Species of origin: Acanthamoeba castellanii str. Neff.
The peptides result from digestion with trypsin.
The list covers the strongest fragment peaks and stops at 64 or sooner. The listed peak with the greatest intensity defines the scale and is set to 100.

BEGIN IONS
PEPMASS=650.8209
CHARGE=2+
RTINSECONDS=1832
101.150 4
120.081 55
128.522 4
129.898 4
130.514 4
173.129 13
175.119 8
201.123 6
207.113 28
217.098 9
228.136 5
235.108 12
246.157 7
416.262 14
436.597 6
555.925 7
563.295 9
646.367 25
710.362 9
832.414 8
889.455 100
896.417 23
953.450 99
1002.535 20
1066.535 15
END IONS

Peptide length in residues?
12 residues in total.

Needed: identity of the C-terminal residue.
Arginine, i.e. R.

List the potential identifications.
* FSLGGEFM[Oxidation]GIAR: 99%

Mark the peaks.
mz,ion
175.119,y1
246.157,y2
416.262,y4
563.295,y5
710.362,y6
953.450,y9
1066.535,y10
235.108,b2
646.367,y6-CH4SO
889.455,y9-CH4SO
1002.535,y10-CH4SO
217.098,b2-H2O
207.113,a2
173.129,int SL-CO
201.123,int SL
228.136,int LGG
120.081,imm. F

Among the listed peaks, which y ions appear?
y1, y2, y4, y5, y6, y9 and y10.

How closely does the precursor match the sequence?
We calculate m/z 650.8214, so the error is -0.7 ppm.

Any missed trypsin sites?
None present.

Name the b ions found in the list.
b2.